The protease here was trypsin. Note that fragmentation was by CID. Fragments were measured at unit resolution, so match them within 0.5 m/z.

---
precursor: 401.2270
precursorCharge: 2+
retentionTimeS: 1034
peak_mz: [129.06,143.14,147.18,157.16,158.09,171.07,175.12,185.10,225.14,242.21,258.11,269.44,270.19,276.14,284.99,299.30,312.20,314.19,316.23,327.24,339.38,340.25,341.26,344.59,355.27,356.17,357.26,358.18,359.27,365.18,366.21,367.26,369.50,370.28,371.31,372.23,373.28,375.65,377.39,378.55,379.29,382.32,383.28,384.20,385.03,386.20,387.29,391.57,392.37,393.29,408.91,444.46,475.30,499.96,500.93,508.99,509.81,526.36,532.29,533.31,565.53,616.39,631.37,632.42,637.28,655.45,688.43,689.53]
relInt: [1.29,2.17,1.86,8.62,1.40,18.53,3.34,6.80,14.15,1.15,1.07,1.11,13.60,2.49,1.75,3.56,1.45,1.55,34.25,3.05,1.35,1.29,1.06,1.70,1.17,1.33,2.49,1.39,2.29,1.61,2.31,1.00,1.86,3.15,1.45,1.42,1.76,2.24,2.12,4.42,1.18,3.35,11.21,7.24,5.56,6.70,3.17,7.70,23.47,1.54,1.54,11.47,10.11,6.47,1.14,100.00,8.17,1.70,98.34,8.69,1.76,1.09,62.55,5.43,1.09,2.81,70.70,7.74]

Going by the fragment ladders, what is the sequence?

Precursor m/z 401.2270 at 2+ works out to 800.439 Da neutral mass.

y-ion series, C-terminus onward, starting at 19.018 (water plus a proton):
y2 276.14: +257.12 = a gap, perhaps A + W, or E + K/Q, or R + T
y4 475.30: +199.16 = a gap, perhaps A + K/Q
y5 532.29: +56.99 = G
y6 631.37: +99.08 = V
y7 688.43: +57.06 = G
From the last y ion to the intact peptide (MH+): 113.02 = L/I

Reading the b ions from the N-terminus, with a proton (1.007) as the start:
b2 171.07: +170.06 = a gap, perhaps A + V, or G + L/I
b3 270.19: +99.12 = V
b4 327.24: +57.05 = G
b ion 655.45: +328.21 = a gap (residues unknown)
Last b ion to MH+ minus water: 127.99 = K/Q

b 655.45 plus y 276.14 differs from the neutral mass plus two protons by 129.14 = E

Combined: LGVG[199.16]E(K/Q). These steps give only the mass of each gap. Leu and Ile weigh the same, so both are written L.

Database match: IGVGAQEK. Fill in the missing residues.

- AQ: calculated 199.096, observed 199.16
Peptide mass: 800.439 Da (calculated).

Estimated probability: 0.99
Peak labels: 143.14 (a2) | 171.07 (b2) | 270.19 (b3) | 276.14 (y2) | 299.30 (a4) | 316.23 (y6^2) | 327.24 (b4) | 370.28 (a5) | 386.20 (y3-H2O) | 392.37 (precursor-H2O^2) | 475.30 (y4) | 532.29 (y5) | 533.31 (y5 13C) | 631.37 (y6) | 632.42 (y6 13C) | 655.45 (b7) | 688.43 (y7) | 689.53 (y7 13C)